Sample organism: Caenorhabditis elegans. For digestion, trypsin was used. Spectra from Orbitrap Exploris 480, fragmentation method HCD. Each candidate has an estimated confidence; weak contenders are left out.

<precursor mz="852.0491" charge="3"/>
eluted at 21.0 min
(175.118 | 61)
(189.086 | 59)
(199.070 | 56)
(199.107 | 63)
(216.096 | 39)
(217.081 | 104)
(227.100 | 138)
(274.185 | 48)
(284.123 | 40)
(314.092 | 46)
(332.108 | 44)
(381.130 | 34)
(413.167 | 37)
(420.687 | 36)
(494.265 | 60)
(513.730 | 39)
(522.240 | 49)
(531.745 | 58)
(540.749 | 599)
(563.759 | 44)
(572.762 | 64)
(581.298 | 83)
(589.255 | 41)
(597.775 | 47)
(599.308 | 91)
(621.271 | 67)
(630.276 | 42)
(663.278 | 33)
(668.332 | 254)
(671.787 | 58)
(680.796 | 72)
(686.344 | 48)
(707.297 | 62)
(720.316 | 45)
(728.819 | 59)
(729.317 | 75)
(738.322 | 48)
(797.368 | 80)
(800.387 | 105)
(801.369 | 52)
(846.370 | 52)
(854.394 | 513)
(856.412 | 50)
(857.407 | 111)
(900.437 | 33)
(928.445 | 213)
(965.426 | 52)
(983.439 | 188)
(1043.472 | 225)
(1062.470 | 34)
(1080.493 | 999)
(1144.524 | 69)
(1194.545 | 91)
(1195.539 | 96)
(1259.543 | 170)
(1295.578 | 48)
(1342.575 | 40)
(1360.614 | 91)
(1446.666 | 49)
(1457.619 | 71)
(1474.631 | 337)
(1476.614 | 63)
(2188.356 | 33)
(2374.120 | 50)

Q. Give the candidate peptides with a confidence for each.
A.
1. VRVEDSNGADTDTNPEGESSGYVR: firm, 99%

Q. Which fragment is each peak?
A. 175.12 y1 | 274.19 y2 | 494.27 y4 | 581.30 y5 | 668.33 y6 | 797.37 y7 | 854.39 y8 | 983.44 y9 | 1080.49 y10 | 540.75 y10 2+ | 1194.55 y11 | 597.78 y11 2+ | 1295.58 y12 | 599.31 b5 | 686.34 b6 | 800.39 b7 | 857.41 b8 | 928.45 b9 | 1043.47 b10 | 522.24 b10 2+ | 1144.52 b11 | 572.76 b11 2+ | 1259.54 b12 | 630.28 b12 2+ | 680.80 b13 2+ | 1474.63 b14 | 965.43 y9-H2O | 1062.47 y10-H2O | 531.75 y10-H2O 2+ | 589.26 y11-NH3 2+ | 513.73 b10-NH3 2+ | 563.76 b11-H2O 2+ | 621.27 b12-H2O 2+ | 1342.58 b13-H2O | 671.79 b13-H2O 2+ | 1457.62 b14-NH3 | 728.82 b14-H2O 2+ | 729.32 b14-NH3 2+ | 846.37 precursor-NH3 3+ | 189.09 internal DT-CO | 199.07 internal DT-H2O | 199.11 internal PE-CO | 216.10 internal TN | 217.08 internal DT | 227.10 internal PE | 284.12 internal PEG | 332.11 internal EDS | 413.17 internal PEGE | 1195.54 y11 isotope